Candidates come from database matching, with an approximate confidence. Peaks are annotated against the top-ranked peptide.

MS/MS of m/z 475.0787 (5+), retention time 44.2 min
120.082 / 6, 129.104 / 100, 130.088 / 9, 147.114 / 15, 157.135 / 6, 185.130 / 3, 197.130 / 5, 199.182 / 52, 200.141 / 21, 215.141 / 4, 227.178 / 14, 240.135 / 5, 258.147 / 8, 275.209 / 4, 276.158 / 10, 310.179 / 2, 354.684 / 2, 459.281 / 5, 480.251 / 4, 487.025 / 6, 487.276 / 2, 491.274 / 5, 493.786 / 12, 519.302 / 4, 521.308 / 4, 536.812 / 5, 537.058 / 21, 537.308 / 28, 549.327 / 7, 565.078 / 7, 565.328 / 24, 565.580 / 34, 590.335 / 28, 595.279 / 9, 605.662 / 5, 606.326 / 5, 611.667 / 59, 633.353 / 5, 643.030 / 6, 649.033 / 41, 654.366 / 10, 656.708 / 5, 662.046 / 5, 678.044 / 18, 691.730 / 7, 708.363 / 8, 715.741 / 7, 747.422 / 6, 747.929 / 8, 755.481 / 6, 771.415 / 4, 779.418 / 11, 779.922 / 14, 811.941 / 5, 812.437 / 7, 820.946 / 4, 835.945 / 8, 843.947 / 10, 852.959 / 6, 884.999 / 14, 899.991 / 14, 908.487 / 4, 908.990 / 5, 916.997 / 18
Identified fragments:
147.114,y1 +K
276.158,y2 +E
493.786,y8(2+)
916.997,y15(2+)
611.667,y15(3+)
654.366,y16(3+) +K
678.044,y17(3+) +A
715.741,y18(3+) +I
227.178,b2 +IL
129.104,y1-H2O
130.088,y1-NH3
258.147,y2-H2O
884.999,y15-CH4SO(2+)
908.487,y15-NH3(2+)
199.182,a2
120.082,F immonium
908.990,y15-NH3(2+) M+1
Shortlist:
- ILIAKPIM(+15.99)FRGEVRLNVEEK	90%
PTMs: oxidation on M8
Formula: C107H183N29O29S
Theoretical neutral mass: 2370.3457 Da
Precursor error: +4.8 ppm
Protein match: Ras GTPase-activating protein-binding protein 2 (G3BP2, Q9UN86)
Residues: 388-407
Protein's organism: Homo sapiens
Precursor neutral mass: 2370.357 Da
Residues the ladder does not order: P6-E12, V13-E18

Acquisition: In terms of species, the sample is from Homo sapiens. Protein cleavage by trypsin. Fragmentation by HCD.